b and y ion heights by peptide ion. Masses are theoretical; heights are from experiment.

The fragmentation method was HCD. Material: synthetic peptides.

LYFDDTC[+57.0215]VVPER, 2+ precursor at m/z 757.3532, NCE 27
```text
m/z=175.12 | intensity=6 | annotation=y1,
m/z=277.15 | intensity=40 | annotation=b2,
m/z=304.16 | intensity=2 | annotation=y2,
m/z=401.21 | intensity=100 | annotation=y3,
m/z=424.22 | intensity=3 | annotation=b3,
m/z=500.28 | intensity=23 | annotation=y4,
m/z=539.25 | intensity=3 | annotation=b4,
m/z=599.35 | intensity=9 | annotation=y5,
m/z=619.28 | intensity=6 | annotation=y10++,
m/z=654.28 | intensity=2 | annotation=b5,
m/z=700.81 | intensity=3 | annotation=y11++,
m/z=755.32 | intensity=2 | annotation=b6,
m/z=759.38 | intensity=12 | annotation=y6,
m/z=860.43 | intensity=11 | annotation=y7,
m/z=975.46 | intensity=9 | annotation=y8,
m/z=1014.42 | intensity=2 | annotation=b8,
m/z=1090.48 | intensity=19 | annotation=y9,
m/z=1113.49 | intensity=2 | annotation=b9,
m/z=1237.55 | intensity=34 | annotation=y10,
m/z=1400.62 | intensity=2 | annotation=y11
```

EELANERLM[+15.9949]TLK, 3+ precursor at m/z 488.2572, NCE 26
```text
m/z=147.11 | intensity=4 | annotation=y1,
m/z=259.09 | intensity=4 | annotation=b2,
m/z=260.20 | intensity=1 | annotation=y2,
m/z=389.24 | intensity=3 | annotation=y6++,
m/z=453.76 | intensity=10 | annotation=y7++,
m/z=510.78 | intensity=51 | annotation=y8++,
m/z=546.30 | intensity=100 | annotation=y9++,
m/z=602.84 | intensity=55 | annotation=y10++,
m/z=667.36 | intensity=4 | annotation=y11++
```

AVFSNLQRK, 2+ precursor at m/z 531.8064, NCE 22
```text
m/z=147.11 | intensity=4 | annotation=y1,
m/z=171.11 | intensity=23 | annotation=b2,
m/z=303.21 | intensity=5 | annotation=y2,
m/z=318.18 | intensity=9 | annotation=b3,
m/z=373.22 | intensity=6 | annotation=y6++,
m/z=405.21 | intensity=2 | annotation=b4,
m/z=431.27 | intensity=7 | annotation=y3,
m/z=446.75 | intensity=100 | annotation=y7++,
m/z=458.75 | intensity=2 | annotation=b8++,
m/z=496.29 | intensity=8 | annotation=y8++,
m/z=544.36 | intensity=6 | annotation=y4,
m/z=632.34 | intensity=2 | annotation=b6,
m/z=658.40 | intensity=9 | annotation=y5,
m/z=745.43 | intensity=21 | annotation=y6,
m/z=892.50 | intensity=32 | annotation=y7,
m/z=916.50 | intensity=5 | annotation=b8
```

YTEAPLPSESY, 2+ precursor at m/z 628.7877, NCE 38
```text
m/z=182.08 | intensity=100 | annotation=y1,
m/z=265.12 | intensity=19 | annotation=b2,
m/z=269.11 | intensity=63 | annotation=y2,
m/z=394.16 | intensity=15 | annotation=b3,
m/z=465.20 | intensity=17 | annotation=b4,
m/z=485.19 | intensity=4 | annotation=y4,
m/z=562.25 | intensity=10 | annotation=b5,
m/z=582.24 | intensity=34 | annotation=y5,
m/z=675.33 | intensity=12 | annotation=b6
```

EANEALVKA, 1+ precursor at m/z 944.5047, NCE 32
```text
m/z=201.09 | intensity=9 | annotation=b2,
m/z=218.15 | intensity=46 | annotation=y2,
m/z=315.13 | intensity=100 | annotation=b3,
m/z=317.22 | intensity=18 | annotation=y3,
m/z=430.30 | intensity=21 | annotation=y4,
m/z=444.17 | intensity=44 | annotation=b4,
m/z=501.34 | intensity=16 | annotation=y5,
m/z=515.21 | intensity=99 | annotation=b5,
m/z=628.29 | intensity=74 | annotation=b6,
m/z=727.36 | intensity=17 | annotation=b7
```

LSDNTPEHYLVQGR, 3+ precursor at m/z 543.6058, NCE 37
```text
m/z=175.12 | intensity=12 | annotation=y1,
m/z=201.12 | intensity=20 | annotation=b2,
m/z=232.14 | intensity=16 | annotation=y2,
m/z=316.15 | intensity=2 | annotation=b3,
m/z=360.20 | intensity=33 | annotation=y3,
m/z=436.74 | intensity=63 | annotation=y7++,
m/z=459.27 | intensity=47 | annotation=y4,
m/z=501.26 | intensity=9 | annotation=y8++,
m/z=549.79 | intensity=77 | annotation=y9++,
m/z=572.35 | intensity=75 | annotation=y5,
m/z=600.31 | intensity=19 | annotation=y10++,
m/z=657.33 | intensity=7 | annotation=y11++,
m/z=714.85 | intensity=12 | annotation=y12++,
m/z=727.85 | intensity=2 | annotation=b13++,
m/z=735.41 | intensity=100 | annotation=y6,
m/z=758.36 | intensity=22 | annotation=y13++,
m/z=872.47 | intensity=53 | annotation=y7,
m/z=1001.52 | intensity=20 | annotation=y8,
m/z=1057.46 | intensity=3 | annotation=b9,
m/z=1098.57 | intensity=95 | annotation=y9,
m/z=1199.62 | intensity=4 | annotation=y10
```

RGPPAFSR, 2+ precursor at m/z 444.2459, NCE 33
```text
m/z=175.12 | intensity=87 | annotation=y1,
m/z=204.62 | intensity=2 | annotation=b4++,
m/z=214.13 | intensity=23 | annotation=b2,
m/z=240.14 | intensity=2 | annotation=b5++,
m/z=262.15 | intensity=8 | annotation=y2,
m/z=289.16 | intensity=8 | annotation=y5++,
m/z=311.18 | intensity=7 | annotation=b3,
m/z=313.67 | intensity=2 | annotation=b6++,
m/z=337.68 | intensity=34 | annotation=y6++,
m/z=357.19 | intensity=3 | annotation=b7++,
m/z=408.24 | intensity=2 | annotation=b4,
m/z=409.22 | intensity=5 | annotation=y3,
m/z=479.27 | intensity=67 | annotation=b5,
m/z=577.31 | intensity=40 | annotation=y5,
m/z=626.34 | intensity=49 | annotation=b6,
m/z=674.36 | intensity=68 | annotation=y6,
m/z=713.37 | intensity=37 | annotation=b7,
m/z=731.38 | intensity=100 | annotation=y7
```

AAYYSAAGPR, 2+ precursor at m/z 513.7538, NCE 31
```text
m/z=143.08 | intensity=14 | annotation=b2,
m/z=175.12 | intensity=32 | annotation=y1,
m/z=272.17 | intensity=3 | annotation=y2,
m/z=306.14 | intensity=23 | annotation=b3,
m/z=329.19 | intensity=13 | annotation=y3,
m/z=361.19 | intensity=3 | annotation=y7++,
m/z=400.23 | intensity=19 | annotation=y4,
m/z=442.72 | intensity=2 | annotation=y8++,
m/z=471.27 | intensity=27 | annotation=y5,
m/z=558.30 | intensity=100 | annotation=y6,
m/z=721.36 | intensity=78 | annotation=y7,
m/z=884.43 | intensity=33 | annotation=y8,
m/z=955.46 | intensity=2 | annotation=y9
```

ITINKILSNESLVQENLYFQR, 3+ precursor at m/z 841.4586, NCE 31
```text
m/z=175.12 | intensity=24 | annotation=y1,
m/z=215.14 | intensity=27 | annotation=b2,
m/z=303.18 | intensity=22 | annotation=y2,
m/z=442.27 | intensity=5 | annotation=b4,
m/z=450.25 | intensity=54 | annotation=y3,
m/z=485.24 | intensity=5 | annotation=y7++,
m/z=549.27 | intensity=4 | annotation=y8++,
m/z=563.83 | intensity=13 | annotation=b10++,
m/z=570.36 | intensity=13 | annotation=b5,
m/z=607.34 | intensity=16 | annotation=b11++,
m/z=613.31 | intensity=70 | annotation=y4,
m/z=663.89 | intensity=3 | annotation=b12++,
m/z=683.45 | intensity=27 | annotation=b6,
m/z=713.42 | intensity=2 | annotation=b13++,
m/z=726.39 | intensity=24 | annotation=y5,
m/z=796.53 | intensity=26 | annotation=b7,
m/z=840.44 | intensity=58 | annotation=y6,
m/z=883.56 | intensity=8 | annotation=b8,
m/z=955.53 | intensity=4 | annotation=b17++,
m/z=969.48 | intensity=66 | annotation=y7,
m/z=997.60 | intensity=4 | annotation=b9,
m/z=1097.54 | intensity=100 | annotation=y8,
m/z=1126.65 | intensity=6 | annotation=b10,
m/z=1154.62 | intensity=3 | annotation=y19++,
m/z=1196.61 | intensity=49 | annotation=y9,
m/z=1213.68 | intensity=15 | annotation=b11,
m/z=1309.69 | intensity=13 | annotation=y10,
m/z=1326.76 | intensity=9 | annotation=b12,
m/z=1396.72 | intensity=5 | annotation=y11,
m/z=1425.83 | intensity=5 | annotation=b13
```

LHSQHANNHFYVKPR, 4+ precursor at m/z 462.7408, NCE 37
```text
m/z=175.12 | intensity=29 | annotation=y1,
m/z=251.15 | intensity=44 | annotation=b2,
m/z=272.17 | intensity=51 | annotation=y2,
m/z=302.15 | intensity=4 | annotation=b5++,
m/z=331.70 | intensity=8 | annotation=y5++,
m/z=337.67 | intensity=2 | annotation=b6++,
m/z=338.18 | intensity=2 | annotation=b3,
m/z=394.69 | intensity=3 | annotation=b7++,
m/z=400.27 | intensity=34 | annotation=y3,
m/z=405.24 | intensity=8 | annotation=y6++,
m/z=451.71 | intensity=3 | annotation=b8++,
m/z=466.24 | intensity=3 | annotation=b4,
m/z=473.77 | intensity=7 | annotation=y7++,
m/z=499.34 | intensity=75 | annotation=y4,
m/z=520.24 | intensity=10 | annotation=b9++,
m/z=587.81 | intensity=8 | annotation=y9++,
m/z=593.78 | intensity=3 | annotation=b10++,
m/z=623.33 | intensity=12 | annotation=y10++,
m/z=662.40 | intensity=100 | annotation=y5,
m/z=674.34 | intensity=3 | annotation=b6,
m/z=675.31 | intensity=3 | annotation=b11++,
m/z=691.86 | intensity=7 | annotation=y11++,
m/z=809.47 | intensity=48 | annotation=y6,
m/z=902.42 | intensity=12 | annotation=b8,
m/z=946.53 | intensity=4 | annotation=y7,
m/z=1174.61 | intensity=3 | annotation=y9
```